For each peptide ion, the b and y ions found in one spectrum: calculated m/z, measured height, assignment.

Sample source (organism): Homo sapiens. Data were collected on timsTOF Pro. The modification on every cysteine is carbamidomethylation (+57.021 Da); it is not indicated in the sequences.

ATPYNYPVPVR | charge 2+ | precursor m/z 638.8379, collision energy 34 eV
371.240 0.35 "y3"
433.208 0.46 "b4"
470.309 0.26 "y4"
547.251 0.06 "b5"
567.361 0.43 "y5"
730.425 0.62 "y6"
844.468 0.48 "y7"
1007.531 1.00 "y8"
1104.584 0.51 "y9"

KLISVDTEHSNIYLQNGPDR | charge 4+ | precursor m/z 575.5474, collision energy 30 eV
343.664 0.75 "y6^2+"
355.270 0.28 "b3"
387.199 0.33 "y3"
444.220 0.32 "y4"
555.793 0.43 "b10^2+"
558.263 1.00 "y5"
612.815 0.52 "b11^2+"
656.398 0.36 "b6"
669.357 0.89 "b12^2+"
686.322 0.41 "y6"
750.888 0.33 "b13^2+"
757.445 0.39 "b7"
799.406 0.18 "y7"
807.430 0.43 "b14^2+"
886.488 0.58 "b8"
929.440 0.25 "y16^2+"
1023.547 0.19 "b9"
1110.579 0.31 "b10"

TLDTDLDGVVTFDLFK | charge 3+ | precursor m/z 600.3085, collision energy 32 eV
407.265 0.66 "y3"
522.292 0.49 "y4"
546.241 0.66 "b5"
659.325 0.44 "b6"
669.361 0.34 "y5"
770.408 0.59 "y6"
831.373 0.44 "b8"
849.435 0.60 "y15^2+"
869.477 1.00 "y7"
930.441 0.31 "b9"
1025.567 0.41 "y9"

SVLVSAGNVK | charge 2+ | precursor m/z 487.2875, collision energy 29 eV
187.108 0.26 "b2"
300.192 0.21 "b3"
360.224 0.28 "y3"
417.246 0.36 "y4"
488.283 0.16 "y5"
575.315 1.00 "y6"
674.383 0.64 "y7"
787.467 0.56 "y8"

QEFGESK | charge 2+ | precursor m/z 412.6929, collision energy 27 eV
234.145 1.00 "y2"
363.187 0.37 "y3"
420.209 0.47 "y4"
462.198 0.33 "b4"
567.277 0.63 "y5"
696.320 0.59 "y6"

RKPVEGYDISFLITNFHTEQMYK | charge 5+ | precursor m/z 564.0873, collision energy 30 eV
285.203 0.38 "b2"
382.256 0.24 "b3"
468.716 0.52 "y7^2+"
473.243 0.61 "b8^2+"
542.250 0.50 "y8^2+"
573.301 1.00 "b10^2+"
599.271 0.35 "y9^2+"
610.367 0.34 "b5"
649.795 0.33 "y10^2+"
667.389 0.20 "b6"
698.318 0.40 "y5"
706.337 0.40 "y11^2+"
762.879 0.40 "y12^2+"
799.365 0.30 "y6"
830.452 0.15 "b7"
836.414 0.25 "y13^2+"
936.424 0.34 "y7"
945.479 0.32 "b8"
1009.528 0.37 "b17^2+"
1058.563 0.35 "b9"
1083.493 0.17 "y8"
1197.536 0.25 "y9"
1298.583 0.05 "y10"
1411.667 0.14 "y11"

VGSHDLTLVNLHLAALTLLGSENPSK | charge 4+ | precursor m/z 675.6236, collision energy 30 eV
331.198 0.69 "y3"
445.241 0.81 "y4"
574.283 0.44 "y5"
609.299 0.71 "b6"
661.315 0.44 "y6"
718.337 1.00 "y7"
735.907 0.64 "b14^2+"
771.425 0.34 "b15^2+"
827.967 0.92 "b16^2+"
831.421 0.29 "y8"
878.491 0.86 "b17^2+"
1036.542 0.31 "b10"

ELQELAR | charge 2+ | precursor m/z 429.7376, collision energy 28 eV
243.134 0.41 "b2"
246.156 0.37 "y2"
359.240 0.40 "y3"
371.193 0.37 "b3"
613.319 0.45 "b5"
616.341 1.00 "y5"
729.425 0.17 "y6"

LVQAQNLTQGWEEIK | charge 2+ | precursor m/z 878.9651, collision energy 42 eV
341.218 0.58 "b3"
389.239 1.00 "y3"
654.357 0.53 "b6"
704.361 0.71 "y5"
761.383 0.24 "y6"
767.441 0.32 "b7"
889.441 0.34 "y7"
990.489 0.44 "y8"
1103.573 0.29 "y9"
1217.616 0.12 "y10"
1416.712 0.26 "y12"

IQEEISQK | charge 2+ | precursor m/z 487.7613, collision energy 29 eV
242.150 0.73 "b2"
275.171 0.57 "y2"
362.203 0.04 "y3"
475.287 0.73 "y4"
604.330 0.62 "y5"
733.373 1.00 "y6"
861.431 0.31 "y7"

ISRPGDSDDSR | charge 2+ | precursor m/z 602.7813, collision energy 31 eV
262.151 0.47 "y2"
357.224 0.68 "b3"
579.237 0.24 "y5"
626.326 0.56 "b6"
694.264 0.47 "y6"
713.358 0.53 "b7"
751.285 0.53 "y7"
828.385 1.00 "b8"
848.338 0.59 "y8"
943.412 0.95 "b9"
1030.444 0.57 "b10"

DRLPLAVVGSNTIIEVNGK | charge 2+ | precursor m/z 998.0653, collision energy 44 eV
318.177 0.78 "y3"
417.246 0.40 "y4"
546.288 0.53 "y5"
595.356 0.87 "b5"
659.372 0.52 "y6"
666.393 0.43 "b6"
765.462 1.00 "b7"
864.530 0.25 "b8"
1122.627 0.33 "b11"
1230.669 0.72 "y12"
1336.758 0.87 "b13"

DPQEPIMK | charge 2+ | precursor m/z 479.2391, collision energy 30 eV
278.153 0.47 "y2"
391.237 0.25 "y3"
470.188 0.44 "b4"
488.290 1.00 "y4"
567.241 0.60 "b5"
617.333 0.47 "y5"
680.325 0.27 "b6"
745.391 0.87 "y6"
811.365 0.26 "b7"

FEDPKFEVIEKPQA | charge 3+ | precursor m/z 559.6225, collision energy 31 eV
277.118 0.52 "b2"
315.166 0.36 "y3"
392.145 0.68 "b3"
443.261 0.39 "y4"
572.304 0.28 "y5"
594.835 0.50 "y10^2+"
617.293 0.57 "b5"
643.361 1.00 "y11^2+"
685.388 0.39 "y6"
700.875 0.14 "y12^2+"
764.361 0.26 "b6"
765.396 0.38 "y13^2+"
784.456 0.23 "y7"
794.406 0.37 "b13^2+"
893.404 0.75 "b7"
913.499 0.28 "y8"
992.472 0.32 "b8"
1060.567 0.36 "y9"